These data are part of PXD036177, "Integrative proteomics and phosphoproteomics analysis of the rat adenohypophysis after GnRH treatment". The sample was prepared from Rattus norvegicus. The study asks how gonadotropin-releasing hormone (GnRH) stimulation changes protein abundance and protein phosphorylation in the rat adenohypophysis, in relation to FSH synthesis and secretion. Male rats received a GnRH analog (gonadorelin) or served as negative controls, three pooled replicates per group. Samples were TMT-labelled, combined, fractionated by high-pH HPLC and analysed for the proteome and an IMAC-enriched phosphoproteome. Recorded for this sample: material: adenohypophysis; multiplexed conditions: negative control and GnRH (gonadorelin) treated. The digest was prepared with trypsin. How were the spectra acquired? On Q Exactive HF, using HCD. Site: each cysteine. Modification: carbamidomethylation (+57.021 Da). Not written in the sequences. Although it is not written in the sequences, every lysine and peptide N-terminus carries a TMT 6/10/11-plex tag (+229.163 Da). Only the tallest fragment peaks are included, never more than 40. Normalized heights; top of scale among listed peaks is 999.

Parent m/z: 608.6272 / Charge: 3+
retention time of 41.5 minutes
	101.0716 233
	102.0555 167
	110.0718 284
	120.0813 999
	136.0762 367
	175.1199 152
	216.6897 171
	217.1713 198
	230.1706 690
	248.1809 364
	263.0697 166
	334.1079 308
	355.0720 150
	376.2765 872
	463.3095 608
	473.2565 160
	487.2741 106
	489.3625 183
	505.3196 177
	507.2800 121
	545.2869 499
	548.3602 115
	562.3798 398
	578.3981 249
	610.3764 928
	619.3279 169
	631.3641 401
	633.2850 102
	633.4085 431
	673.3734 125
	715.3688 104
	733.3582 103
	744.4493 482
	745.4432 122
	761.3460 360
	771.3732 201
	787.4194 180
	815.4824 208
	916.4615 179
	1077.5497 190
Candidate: NECQFEELPCLR
Assignment confidence: 99%
Alternatives: none in contention
PTMs: only the fixed ones | Elemental formula: C74[13C]4H123N20[15N]O25S2 | Calculated monoisotopic mass: 1822.8545 Da | Mass error: +2.9 ppm | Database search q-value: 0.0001 | Source protein: TNF receptor-associated factor (Traf3, A0A0G2K7X2) | Protein positions: 181-192 | Taxon: Rattus norvegicus
Peak identities:
	101.0716 233 Q immonium
	102.0555 167 E immonium
	110.0718 284 unknown
	120.0813 999 F immonium
	136.0762 367 unknown
	175.1199 152 y1
	216.6897 171 unknown
	217.1713 198 unknown
	230.1706 690 intact tag
	248.1809 364 unknown
	263.0697 166 unknown
	334.1079 308 unknown
	355.0720 150 unknown
	376.2765 872 unknown
	463.3095 608 unknown
	473.2565 160 b2
	487.2741 106 unknown
	489.3625 183 unknown
	505.3196 177 unknown
	507.2800 121 unknown
	545.2869 499 y4
	548.3602 115 unknown
	562.3798 398 unknown
	578.3981 249 unknown
	610.3764 928 unknown
	619.3279 169 unknown
	631.3641 401 unknown
	633.2850 102 b3
	633.4085 431 unknown
	673.3734 125 unknown
	715.3688 104 unknown
	733.3582 103 unknown
	744.4493 482 unknown
	745.4432 122 unknown
	761.3460 360 b4
	771.3732 201 unknown
	787.4194 180 y6
	815.4824 208 unknown
	916.4615 179 y7
	1077.5497 190 unknown
Apparently also in the isolation window: TNSVIAM(ox)DLAVSK, 3+, precursor 608.35. Ions: y1 376.28, y2 463.31, y3 562.38, b4 631.36, b5 744.45, b6 815.48, b8 1077.55